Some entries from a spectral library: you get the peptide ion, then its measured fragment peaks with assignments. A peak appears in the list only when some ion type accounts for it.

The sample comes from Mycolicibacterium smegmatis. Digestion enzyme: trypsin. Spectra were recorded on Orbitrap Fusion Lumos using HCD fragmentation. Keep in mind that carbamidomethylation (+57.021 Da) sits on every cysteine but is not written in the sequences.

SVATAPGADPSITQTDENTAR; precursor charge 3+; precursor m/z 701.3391
-----
159.112 -- 34 "a(2)"
173.091 -- 9 "internal-AT"
175.118 -- 11 "y(1)"
187.107 -- 27 "b(2)"
226.118 -- 22 "internal-APG"
230.113 -- 11 "internal-TQ"
258.144 -- 18 "b(3)"
341.145 -- 100 "internal-PGAD"
341.181 -- 34 "b(4)-H2O"
359.193 -- 14 "b(4)"
412.217 -- 53 "b(5)-H2O"
430.227 -- 11 "b(5)"
458.706 -- 17 "y(8)-H2O^2"
461.244 -- 16 "y(4)"
509.723 -- 8 "y(9)-NH3^2"
525.228 -- 12 "internal-PGADPS"
590.288 -- 28 "y(5)"
657.818 -- 10 "y(12)-H2O^2"
658.315 -- 14 "y(12)-H2O^2+i"
666.821 -- 11 "y(12)^2"
667.320 -- 13 "y(12)^2+i"
705.314 -- 55 "y(6)"
806.360 -- 68 "y(7)"
827.886 -- 24 "y(16)-H2O^2"
828.382 -- 32 "y(16)-NH3^2"
836.890 -- 74 "y(16)^2"
917.395 -- 12 "y(8)-NH3"
934.417 -- 33 "y(8)"
936.434 -- 12 "b(11)-H2O"
1035.466 -- 70 "y(9)"
1314.618 -- 13 "y(12)-H2O"
1332.634 -- 50 "y(12)"
-----
Estimated confidence: 0.99

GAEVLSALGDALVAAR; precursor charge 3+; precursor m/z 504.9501
-----
129.065 -- 18 "b(2)"
157.133 -- 9 "internal-AL-CO"
175.118 -- 14 "y(1)"
185.128 -- 7 "internal-AL"
229.117 -- 7 "internal-EV"
246.155 -- 15 "y(2)"
258.107 -- 26 "b(3)"
286.138 -- 6 "internal-LGD"
317.192 -- 54 "y(3)"
329.180 -- 8 "a(4)"
357.175 -- 18 "b(4)"
416.259 -- 100 "y(4)"
442.264 -- 6 "a(5)"
470.259 -- 9 "b(5)"
529.343 -- 48 "y(5)"
557.290 -- 4 "b(6)"
600.380 -- 28 "y(6)"
610.316 -- 10 "b(7)-H2O"
628.326 -- 9 "b(7)"
715.406 -- 17 "y(7)"
723.397 -- 4 "b(8)-H2O"
772.427 -- 59 "y(8)"
885.510 -- 13 "y(9)"
895.440 -- 3 "b(10)-H2O"
913.457 -- 4 "b(10)"
956.546 -- 5 "y(10)"
966.482 -- 3 "b(11)-H2O"
984.489 -- 2 "b(11)"
985.497 -- 2 "b(11)+i"
1043.582 -- 8 "y(11)"
-----
Estimated confidence: 0.99